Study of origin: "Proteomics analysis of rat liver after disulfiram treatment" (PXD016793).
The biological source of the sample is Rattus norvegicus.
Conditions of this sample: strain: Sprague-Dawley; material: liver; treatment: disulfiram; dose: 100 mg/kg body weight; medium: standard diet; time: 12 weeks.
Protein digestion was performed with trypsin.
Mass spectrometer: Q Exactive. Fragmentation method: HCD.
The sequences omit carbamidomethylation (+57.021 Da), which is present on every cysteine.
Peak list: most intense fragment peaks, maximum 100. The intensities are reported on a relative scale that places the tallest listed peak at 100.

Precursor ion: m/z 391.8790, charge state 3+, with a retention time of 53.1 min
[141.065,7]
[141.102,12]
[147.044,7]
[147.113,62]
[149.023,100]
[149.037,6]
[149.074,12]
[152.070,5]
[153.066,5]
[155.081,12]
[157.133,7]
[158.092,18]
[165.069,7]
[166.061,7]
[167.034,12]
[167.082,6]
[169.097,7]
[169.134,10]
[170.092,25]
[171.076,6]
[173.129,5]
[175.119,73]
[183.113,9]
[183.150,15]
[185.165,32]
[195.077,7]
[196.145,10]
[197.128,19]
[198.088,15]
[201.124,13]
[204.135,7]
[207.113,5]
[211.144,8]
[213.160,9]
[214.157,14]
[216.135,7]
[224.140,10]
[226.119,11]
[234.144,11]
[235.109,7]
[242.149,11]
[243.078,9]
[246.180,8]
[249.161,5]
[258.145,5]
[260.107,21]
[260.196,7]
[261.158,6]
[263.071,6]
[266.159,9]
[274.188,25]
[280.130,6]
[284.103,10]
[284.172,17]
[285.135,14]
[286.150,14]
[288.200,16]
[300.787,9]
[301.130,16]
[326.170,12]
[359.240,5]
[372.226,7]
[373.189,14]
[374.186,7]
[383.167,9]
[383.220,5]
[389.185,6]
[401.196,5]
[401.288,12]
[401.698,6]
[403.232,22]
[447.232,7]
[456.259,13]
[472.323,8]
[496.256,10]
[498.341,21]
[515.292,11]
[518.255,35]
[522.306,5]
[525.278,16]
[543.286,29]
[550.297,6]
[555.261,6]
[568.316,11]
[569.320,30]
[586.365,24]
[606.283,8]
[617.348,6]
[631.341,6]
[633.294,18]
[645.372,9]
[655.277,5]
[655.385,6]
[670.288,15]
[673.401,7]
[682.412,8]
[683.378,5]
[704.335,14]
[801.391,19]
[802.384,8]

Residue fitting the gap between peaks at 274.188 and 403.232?
The interval measures 129.044 and matches glutamate (E), residue mass 129.043.

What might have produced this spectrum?
RELGSLDEVR - 0.99

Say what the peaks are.
158.09 = y1-17 | 175.12 = y1 | 274.19 = y2 | 286.15 = b2 | 403.23 = y3 | 456.26 = b4 | 515.29 = a5 | 518.26 = y4 | 525.28 = b5-18 | 543.29 = b5 | 631.34 = y5
Probably mixed in: MQLPAGEYHK [z=3] - 147.11 = y1 | 260.11 = b2 | 284.17 = y2 | 373.19 = b3 | 447.23 = y3 | 704.34 = y6 | 801.39 = y7